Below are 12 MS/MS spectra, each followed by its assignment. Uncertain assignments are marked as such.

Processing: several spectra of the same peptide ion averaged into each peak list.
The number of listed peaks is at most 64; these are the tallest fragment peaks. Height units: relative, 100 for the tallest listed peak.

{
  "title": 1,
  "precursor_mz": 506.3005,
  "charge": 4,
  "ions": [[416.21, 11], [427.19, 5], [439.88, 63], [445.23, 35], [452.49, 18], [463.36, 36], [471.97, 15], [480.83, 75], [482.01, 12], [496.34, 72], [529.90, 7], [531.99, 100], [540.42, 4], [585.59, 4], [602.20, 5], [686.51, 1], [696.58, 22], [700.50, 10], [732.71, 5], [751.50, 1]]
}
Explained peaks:
* 439.88 = y5^2+
* 496.34 = y6^2+
* 531.99 = y7^2+
* 696.58 = y10^2+
* 463.36 = b2
* 480.83 = b7^2+
* 471.97 = b7-H2O^2+
* 445.23 = b2-H2O or b6^2+
Peptide candidates:
* (itraq8)-SAPAEEAAISALK(itraq8)R (strong)
Formula: C74[13C]14H152N24[15N]2O27 | Theoretical neutral mass: 2021.1731 Da | Bonds covered: 5 of 13

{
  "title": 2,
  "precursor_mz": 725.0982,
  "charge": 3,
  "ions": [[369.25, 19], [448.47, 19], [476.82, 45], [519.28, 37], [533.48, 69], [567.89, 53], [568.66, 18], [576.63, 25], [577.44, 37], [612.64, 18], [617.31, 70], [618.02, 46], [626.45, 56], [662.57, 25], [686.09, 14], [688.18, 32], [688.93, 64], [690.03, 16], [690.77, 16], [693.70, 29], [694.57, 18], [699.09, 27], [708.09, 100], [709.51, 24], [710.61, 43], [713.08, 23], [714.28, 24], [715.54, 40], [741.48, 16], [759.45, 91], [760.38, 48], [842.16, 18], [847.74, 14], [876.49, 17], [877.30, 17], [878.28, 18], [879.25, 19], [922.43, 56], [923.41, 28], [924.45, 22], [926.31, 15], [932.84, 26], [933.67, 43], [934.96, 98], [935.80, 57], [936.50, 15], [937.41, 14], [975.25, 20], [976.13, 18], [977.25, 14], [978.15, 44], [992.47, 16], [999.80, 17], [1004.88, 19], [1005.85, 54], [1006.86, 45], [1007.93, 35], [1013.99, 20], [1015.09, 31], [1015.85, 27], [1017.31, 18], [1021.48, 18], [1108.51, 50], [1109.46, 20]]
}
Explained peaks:
* 759.45 = y7
* 922.43 = y8
* 1021.48 = y9
* 1108.51 = y10
* 369.25 = b1^2+
* 476.82 = b4^2+
* 533.48 = b5^2+
* 626.45 = b7^2+
* 708.09 = b8^2+
* 699.09 = b8-H2O^2+
* 709.51 = a1
* 760.38 = y7 isotope
* 923.41 = y8 isotope
* 1109.46 = y10 isotope
Peptide candidates:
* (itraq8)-K(itraq8)TGGISVYPLTSSVR (very strong)
Formula: C83[13C]14H165N25[15N]2O28 | Theoretical neutral mass: 2172.2728 Da | Bonds covered: 6 of 14

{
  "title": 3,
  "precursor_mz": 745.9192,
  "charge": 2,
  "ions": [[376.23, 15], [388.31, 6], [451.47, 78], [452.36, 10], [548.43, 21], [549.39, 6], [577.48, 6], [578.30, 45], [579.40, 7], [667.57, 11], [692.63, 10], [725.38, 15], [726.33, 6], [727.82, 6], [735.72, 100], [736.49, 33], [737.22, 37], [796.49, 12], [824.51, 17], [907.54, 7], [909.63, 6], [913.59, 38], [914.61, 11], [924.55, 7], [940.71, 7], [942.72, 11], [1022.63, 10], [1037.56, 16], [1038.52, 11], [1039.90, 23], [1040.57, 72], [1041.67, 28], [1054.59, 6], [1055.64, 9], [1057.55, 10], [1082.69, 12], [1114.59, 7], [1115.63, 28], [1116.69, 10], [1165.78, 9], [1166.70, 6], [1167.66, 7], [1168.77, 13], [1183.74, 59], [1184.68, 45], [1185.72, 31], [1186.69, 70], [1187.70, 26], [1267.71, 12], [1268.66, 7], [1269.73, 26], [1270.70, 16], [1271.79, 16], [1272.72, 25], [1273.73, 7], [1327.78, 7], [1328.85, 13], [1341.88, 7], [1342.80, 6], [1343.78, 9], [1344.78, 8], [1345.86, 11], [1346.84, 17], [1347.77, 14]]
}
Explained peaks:
* 451.47 = y1
* 667.57 = y3
* 913.59 = y5
* 1115.63 = y7
* 376.23 = b1
* 578.30 = b3
* 725.38 = b4
* 824.51 = b5
* 1040.57 = b7
* 548.43 = y2-H2O
* 907.54 = b6-H2O
* 1022.63 = b7-H2O
* 796.49 = a5
* 737.22 = p-H2O^2+
* 452.36 = y1 isotope
* 579.40 = b3 isotope
* 726.33 = b4 isotope
* 914.61 = y5 isotope
* 1041.67 = b7 isotope
* 1116.69 = y7 isotope
Peptide candidates:
* (itraq8)-ASDFVTDK(itraq8) (strong)
Formula: C52[13C]14H107N15[15N]2O21 | Theoretical neutral mass: 1489.8238 Da | Bonds covered: 5 of 7

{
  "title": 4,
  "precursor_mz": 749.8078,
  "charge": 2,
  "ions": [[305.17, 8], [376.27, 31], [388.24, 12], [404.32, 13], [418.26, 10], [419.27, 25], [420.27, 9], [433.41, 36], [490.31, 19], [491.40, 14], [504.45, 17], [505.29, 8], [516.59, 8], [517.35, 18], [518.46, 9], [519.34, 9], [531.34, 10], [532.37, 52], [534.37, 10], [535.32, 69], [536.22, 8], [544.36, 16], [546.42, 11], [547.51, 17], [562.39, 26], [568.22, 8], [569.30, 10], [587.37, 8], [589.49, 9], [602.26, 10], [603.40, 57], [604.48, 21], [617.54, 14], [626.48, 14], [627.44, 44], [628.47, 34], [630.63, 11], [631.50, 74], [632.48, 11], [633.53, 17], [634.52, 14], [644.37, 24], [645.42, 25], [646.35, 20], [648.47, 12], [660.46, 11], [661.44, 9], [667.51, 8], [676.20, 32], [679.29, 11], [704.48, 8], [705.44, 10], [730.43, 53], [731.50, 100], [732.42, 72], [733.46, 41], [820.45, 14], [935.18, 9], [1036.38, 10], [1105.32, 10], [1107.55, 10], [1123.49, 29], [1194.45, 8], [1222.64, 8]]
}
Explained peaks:
* 679.29 = y6
* 1036.38 = y11
* 1123.49 = y12
* 376.27 = b1
* 820.45 = b7
* 1107.55 = b10
* 1222.64 = b11
* 1105.32 = y12-H2O
* 1194.45 = a11
Peptide candidates:
* (itraq8)-ASGGGDADGDDEE (very strong)
Formula: C50[13C]7H87N16[15N]O30 | Theoretical neutral mass: 1497.6010 Da | Bonds covered: 5 of 12

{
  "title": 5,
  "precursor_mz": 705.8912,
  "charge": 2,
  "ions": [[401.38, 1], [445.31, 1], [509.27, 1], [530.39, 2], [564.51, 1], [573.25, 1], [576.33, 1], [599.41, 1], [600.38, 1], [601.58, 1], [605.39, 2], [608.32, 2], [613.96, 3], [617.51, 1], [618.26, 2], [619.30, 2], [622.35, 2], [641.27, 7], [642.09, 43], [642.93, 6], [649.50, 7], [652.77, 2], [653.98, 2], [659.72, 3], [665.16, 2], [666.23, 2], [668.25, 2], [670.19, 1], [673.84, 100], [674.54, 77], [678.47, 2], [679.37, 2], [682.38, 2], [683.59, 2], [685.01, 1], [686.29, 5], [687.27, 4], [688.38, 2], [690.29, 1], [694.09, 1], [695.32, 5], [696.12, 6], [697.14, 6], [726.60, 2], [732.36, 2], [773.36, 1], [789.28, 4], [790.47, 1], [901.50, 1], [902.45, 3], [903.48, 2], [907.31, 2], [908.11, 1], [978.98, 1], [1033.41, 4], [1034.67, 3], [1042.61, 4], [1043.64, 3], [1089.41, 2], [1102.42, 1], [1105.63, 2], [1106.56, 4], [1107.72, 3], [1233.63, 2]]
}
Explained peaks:
* 789.28 = y7
* 902.45 = y8
* 622.35 = b3
* 618.26 = y5-NH3
* 790.47 = y7 isotope
* 903.48 = y8 isotope
Peptide candidates:
* (itraq8)-GM(ox)IGPVM(ox)ITR (strong)
Formula: C53[13C]7H107N16[15N]O17S2 | Theoretical neutral mass: 1409.7677 Da | Bonds covered: 2 of 9

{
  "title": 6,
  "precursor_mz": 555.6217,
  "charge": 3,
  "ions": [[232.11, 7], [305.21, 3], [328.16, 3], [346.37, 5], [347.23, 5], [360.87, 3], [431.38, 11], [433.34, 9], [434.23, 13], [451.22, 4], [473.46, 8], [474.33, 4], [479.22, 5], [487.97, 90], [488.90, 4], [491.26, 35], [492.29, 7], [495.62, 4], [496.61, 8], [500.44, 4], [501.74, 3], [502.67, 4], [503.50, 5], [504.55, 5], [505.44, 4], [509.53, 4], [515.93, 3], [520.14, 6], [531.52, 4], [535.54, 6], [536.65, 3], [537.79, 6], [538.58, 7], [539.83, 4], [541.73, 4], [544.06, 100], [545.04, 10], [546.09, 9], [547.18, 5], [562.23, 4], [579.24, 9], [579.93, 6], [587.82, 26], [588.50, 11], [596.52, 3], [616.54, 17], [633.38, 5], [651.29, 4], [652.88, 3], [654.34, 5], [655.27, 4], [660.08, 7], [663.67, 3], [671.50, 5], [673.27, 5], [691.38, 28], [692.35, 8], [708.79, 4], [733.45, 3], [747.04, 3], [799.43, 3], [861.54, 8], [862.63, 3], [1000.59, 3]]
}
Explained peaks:
* 232.11 = y2
* 434.23 = y4
* 491.26 = y5
* 562.23 = y6
* 691.38 = y7
* 346.37 = y7^2+
* 433.34 = b2
* 633.38 = b4
* 861.54 = b6
* 431.38 = b6^2+
* 487.97 = b7^2+
* 587.82 = b9^2+
* 616.54 = b10^2+
* 692.35 = y7 isotope
* 862.63 = b6 isotope
Peptide candidates:
* (itraq8)-GASINNLEAGSDGR (very strong)
Formula: C60[13C]7H113N22[15N]O26 | Theoretical neutral mass: 1663.8432 Da | Bonds covered: 8 of 13

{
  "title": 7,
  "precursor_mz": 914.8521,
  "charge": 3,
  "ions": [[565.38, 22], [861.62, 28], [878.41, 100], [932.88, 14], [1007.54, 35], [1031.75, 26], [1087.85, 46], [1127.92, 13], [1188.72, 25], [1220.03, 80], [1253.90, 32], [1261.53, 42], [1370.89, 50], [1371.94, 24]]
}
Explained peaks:
* 565.38 = y2
* 878.41 = y5
* 1007.54 = y6
* 1087.85 = b8
* 1188.72 = b9
* 932.88 = b15^2+
* 1370.89 = b11-H2O
* 1371.94 = b11-H2O isotope
Peptide candidates:
* (itraq8)-TLLVLSGVTSISM(ox)LESPENK(itraq8) (strong)
Formula: C106[13C]14H208N28[15N]2O39S | Theoretical neutral mass: 2741.5346 Da | Bonds covered: 5 of 19

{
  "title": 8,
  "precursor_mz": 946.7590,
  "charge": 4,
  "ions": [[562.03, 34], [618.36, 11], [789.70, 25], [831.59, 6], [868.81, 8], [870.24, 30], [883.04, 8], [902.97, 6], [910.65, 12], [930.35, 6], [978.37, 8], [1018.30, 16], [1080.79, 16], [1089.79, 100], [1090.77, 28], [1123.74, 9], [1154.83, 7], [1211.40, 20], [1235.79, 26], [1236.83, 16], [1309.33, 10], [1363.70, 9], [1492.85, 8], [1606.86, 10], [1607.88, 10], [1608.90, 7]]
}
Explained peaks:
* 789.70 = y9^2+
* 1089.79 = y14^2+
* 1211.40 = y16^2+
* 831.59 = b5
* 562.03 = b7^2+
* 1235.79 = b8
* 618.36 = b8^2+
* 1363.70 = b9
* 1492.85 = b10
* 1606.86 = b11
* 1080.79 = y14-H2O^2+
* 1236.83 = b8 isotope
* 1607.88 = b11 isotope
Peptide candidates:
* (itraq8)-TLQALQYIQENPDEVC(cam)PAGWK(itraq8)PGEK(itraq8) (strong)
Formula: C148[13C]21H267N42[15N]3O50S | Theoretical neutral mass: 3783.0070 Da | Bonds covered: 7 of 24

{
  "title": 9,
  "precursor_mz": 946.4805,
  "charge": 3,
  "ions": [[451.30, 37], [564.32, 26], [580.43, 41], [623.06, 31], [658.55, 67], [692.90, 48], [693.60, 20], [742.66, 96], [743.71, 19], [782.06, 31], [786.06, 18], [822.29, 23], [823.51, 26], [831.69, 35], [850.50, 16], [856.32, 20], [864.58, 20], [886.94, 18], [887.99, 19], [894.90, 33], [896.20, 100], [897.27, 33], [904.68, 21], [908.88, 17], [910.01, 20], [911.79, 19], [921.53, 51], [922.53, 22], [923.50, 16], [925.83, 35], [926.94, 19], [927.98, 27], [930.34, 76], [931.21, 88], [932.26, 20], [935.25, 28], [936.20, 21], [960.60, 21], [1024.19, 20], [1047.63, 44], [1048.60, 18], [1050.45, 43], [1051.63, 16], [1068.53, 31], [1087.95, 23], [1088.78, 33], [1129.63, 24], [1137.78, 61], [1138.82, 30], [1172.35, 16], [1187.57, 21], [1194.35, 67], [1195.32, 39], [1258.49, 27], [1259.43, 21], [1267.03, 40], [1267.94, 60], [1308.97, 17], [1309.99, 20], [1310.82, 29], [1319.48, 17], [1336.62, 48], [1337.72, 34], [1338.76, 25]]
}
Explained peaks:
* 451.30 = y1
* 564.32 = y2
* 960.60 = y6
* 1047.63 = y7
* 1336.62 = y9
* 894.90 = y14^2+
* 1129.63 = y18^2+
* 580.43 = b2
* 822.29 = b4
* 921.53 = b5
* 1050.45 = b6
* 1187.57 = b7
* 623.06 = b8^2+
* 658.55 = b9^2+
* 831.69 = b12^2+
* 896.20 = b13^2+
* 1087.95 = b17^2+
* 1137.78 = b18^2+
* 1194.35 = b19^2+
* 886.94 = b13-H2O^2+
* 922.53 = b5 isotope
* 1048.60 = y7 isotope
* 1051.63 = b6 isotope
* 1337.72 = y9 isotope
Peptide candidates:
* (itraq8)-C(cam)DELVEHGASVC(cam)ESPAEVIK(itraq8) (very strong)
Formula: C106[13C]14H197N31[15N]2O41S2 | Theoretical neutral mass: 2836.4197 Da | Bonds covered: 14 of 19

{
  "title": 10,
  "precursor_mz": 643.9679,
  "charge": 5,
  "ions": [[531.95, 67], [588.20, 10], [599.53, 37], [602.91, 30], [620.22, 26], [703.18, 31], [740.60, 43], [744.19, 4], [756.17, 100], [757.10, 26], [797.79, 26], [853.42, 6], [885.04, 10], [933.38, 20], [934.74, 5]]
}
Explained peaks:
* 756.17 = y11^2+
* 933.38 = y14^2+
* 620.22 = b9^2+
* 740.60 = b11^2+
* 853.42 = b13^2+
Peptide candidates:
* (itraq8)-IGHLGNVNELQLLGC(cam)LAGVEM(ox)ILK(itraq8) (weak)

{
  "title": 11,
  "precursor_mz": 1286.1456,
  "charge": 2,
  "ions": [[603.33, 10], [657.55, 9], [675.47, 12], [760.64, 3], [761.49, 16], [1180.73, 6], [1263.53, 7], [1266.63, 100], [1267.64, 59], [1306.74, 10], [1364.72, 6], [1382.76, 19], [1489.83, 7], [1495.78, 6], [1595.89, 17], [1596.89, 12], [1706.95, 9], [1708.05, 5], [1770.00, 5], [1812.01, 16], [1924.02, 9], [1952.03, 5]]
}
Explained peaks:
* 603.33 = y5
* 1266.63 = y11
* 1595.89 = y14
* 1924.02 = y17
* 761.49 = b4
* 1706.95 = y15-NH3
* 1489.83 = b11-H2O
* 1952.03 = b15-NH3
* 1267.64 = y11 isotope
* 1596.89 = y14 isotope
* 1708.05 = y15-NH3 isotope
Peptide candidates:
* (itraq8)-VDEISQTIDSDNFTVQNSVR (strong)
Formula: C101[13C]7H175N30[15N]O41 | Theoretical neutral mass: 2570.2767 Da | Bonds covered: 5 of 19

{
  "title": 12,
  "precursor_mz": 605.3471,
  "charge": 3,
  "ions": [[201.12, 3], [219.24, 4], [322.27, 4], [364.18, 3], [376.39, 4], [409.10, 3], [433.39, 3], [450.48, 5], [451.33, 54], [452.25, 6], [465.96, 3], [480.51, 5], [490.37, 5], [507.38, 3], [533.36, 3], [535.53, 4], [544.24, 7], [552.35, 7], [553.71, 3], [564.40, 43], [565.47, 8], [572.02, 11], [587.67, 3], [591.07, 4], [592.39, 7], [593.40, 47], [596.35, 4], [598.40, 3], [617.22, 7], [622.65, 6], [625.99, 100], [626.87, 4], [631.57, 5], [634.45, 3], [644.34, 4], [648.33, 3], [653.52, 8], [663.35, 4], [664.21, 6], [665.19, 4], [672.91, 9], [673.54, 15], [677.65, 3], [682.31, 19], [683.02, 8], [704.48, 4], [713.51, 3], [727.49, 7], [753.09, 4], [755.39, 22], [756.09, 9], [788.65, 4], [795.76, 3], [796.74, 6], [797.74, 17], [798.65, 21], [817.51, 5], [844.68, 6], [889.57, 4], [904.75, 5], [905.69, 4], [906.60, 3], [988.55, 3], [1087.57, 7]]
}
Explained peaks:
* 451.33 = y1
* 564.40 = y2
* 727.49 = y3
* 591.07 = y7^2+
* 376.39 = b1
* 490.37 = b2
* 634.45 = b4
* 1087.57 = b8
* 625.99 = b9^2+
* 682.31 = b10^2+
* 673.54 = b10-H2O^2+
* 452.25 = y1 isotope
* 565.47 = y2 isotope
Peptide candidates:
* (itraq8)-ANSGPLDQYLK(itraq8) (very strong)
Formula: C67[13C]14H132N20[15N]2O24 | Theoretical neutral mass: 1813.0195 Da | Bonds covered: 6 of 10

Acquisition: The sample originates from Arabidopsis thaliana. Fragmentation was carried out by CID. Fragment masses are of low resolution, good to about 0.5 m/z.